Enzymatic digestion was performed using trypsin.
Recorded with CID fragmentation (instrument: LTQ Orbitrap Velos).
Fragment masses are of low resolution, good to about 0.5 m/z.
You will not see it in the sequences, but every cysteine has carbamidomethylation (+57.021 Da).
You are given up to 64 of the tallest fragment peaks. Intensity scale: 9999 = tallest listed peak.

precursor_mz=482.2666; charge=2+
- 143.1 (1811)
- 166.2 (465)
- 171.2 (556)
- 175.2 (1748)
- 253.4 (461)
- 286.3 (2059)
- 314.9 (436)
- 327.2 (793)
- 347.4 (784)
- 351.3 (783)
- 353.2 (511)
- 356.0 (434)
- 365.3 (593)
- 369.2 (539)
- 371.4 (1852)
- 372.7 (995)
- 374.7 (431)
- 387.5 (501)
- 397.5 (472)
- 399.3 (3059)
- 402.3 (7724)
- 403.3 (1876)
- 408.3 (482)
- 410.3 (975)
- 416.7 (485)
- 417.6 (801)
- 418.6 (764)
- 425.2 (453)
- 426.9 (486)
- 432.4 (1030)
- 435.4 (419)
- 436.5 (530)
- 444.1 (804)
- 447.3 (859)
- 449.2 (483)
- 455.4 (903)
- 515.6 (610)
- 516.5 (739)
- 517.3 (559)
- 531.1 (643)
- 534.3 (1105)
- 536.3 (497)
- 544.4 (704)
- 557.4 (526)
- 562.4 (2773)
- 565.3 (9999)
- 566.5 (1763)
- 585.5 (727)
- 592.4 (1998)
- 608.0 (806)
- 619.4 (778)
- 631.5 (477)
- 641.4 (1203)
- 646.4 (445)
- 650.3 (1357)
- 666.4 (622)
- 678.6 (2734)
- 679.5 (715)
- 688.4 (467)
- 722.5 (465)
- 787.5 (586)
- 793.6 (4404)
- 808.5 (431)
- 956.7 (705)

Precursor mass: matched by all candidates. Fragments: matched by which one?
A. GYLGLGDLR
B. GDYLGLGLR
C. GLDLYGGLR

C, peptide GLDLYGGLR. Per candidate, the matched b and y ions number 3 for A, 5 for B and 11 for C.

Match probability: 0.99
Fragment assignments: 143.1 is a2; 171.2 is b2; 175.2 is y1; 286.3 is b3; 327.2 is y3-H2O; 399.3 is b4; 402.3 is y4; 403.3 is y4 iso1; 544.4 is b5-H2O; 562.4 is b5; 565.3 is y5; 566.5 is y5 iso1; 619.4 is b6; 678.6 is y6; 679.5 is y6 iso1; 793.6 is y7